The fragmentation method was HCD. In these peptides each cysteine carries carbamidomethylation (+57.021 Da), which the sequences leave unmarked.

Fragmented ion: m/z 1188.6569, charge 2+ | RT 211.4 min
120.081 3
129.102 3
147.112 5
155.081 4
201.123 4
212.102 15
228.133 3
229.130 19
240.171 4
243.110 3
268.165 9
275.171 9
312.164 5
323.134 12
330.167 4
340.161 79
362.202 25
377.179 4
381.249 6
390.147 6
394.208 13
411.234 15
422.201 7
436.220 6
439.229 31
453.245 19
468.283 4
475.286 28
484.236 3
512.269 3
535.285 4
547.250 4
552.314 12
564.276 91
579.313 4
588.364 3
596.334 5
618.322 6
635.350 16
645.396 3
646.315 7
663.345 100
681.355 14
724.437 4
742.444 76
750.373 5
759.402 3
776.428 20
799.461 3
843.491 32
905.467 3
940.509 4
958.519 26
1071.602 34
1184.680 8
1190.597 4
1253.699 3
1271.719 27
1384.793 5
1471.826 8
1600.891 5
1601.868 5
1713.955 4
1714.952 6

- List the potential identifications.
  [Gln->pyro-Glu]-QLPNQVLESISIIDTPGILSGAK
Est. probability: 0.99

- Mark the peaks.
  129.102 (y1-H2O); 147.112 (y1); 155.081 (internal-PG); 201.123 (y2-NH3); 212.102 (internal-PN); 228.133 (internal-QV); 243.110 (internal-NQ); 268.165 (internal-PGI); 275.171 (y3); 330.167 (internal-LES); 340.161 (internal-PNQ); 362.202 (y4); 381.249 (internal-PGIL); 436.220 (b4); 439.229 (internal-PNQV); 453.245 (internal-LPNQ); 468.283 (internal-PGILS); 475.286 (y5); 547.250 (b5-NH3); 552.314 (internal-PNQVL); 564.276 (b5); 588.364 (y6); 635.350 (a6); 645.396 (y7); 646.315 (b6-NH3); 663.345 (b6); 681.355 (internal-PNQVLE); 724.437 (y8-H2O); 742.444 (y8); 759.402 (b7-NH3); 776.428 (b7); 843.491 (y9); 905.467 (b8); 940.509 (y10-H2O); 958.519 (y10); 1071.602 (y11); 1184.680 (y12); 1253.699 (y13-H2O); 1271.719 (y13); 1384.793 (y14); 1471.826 (y15); 1713.955 (y17); 1714.952 (y17 isotope)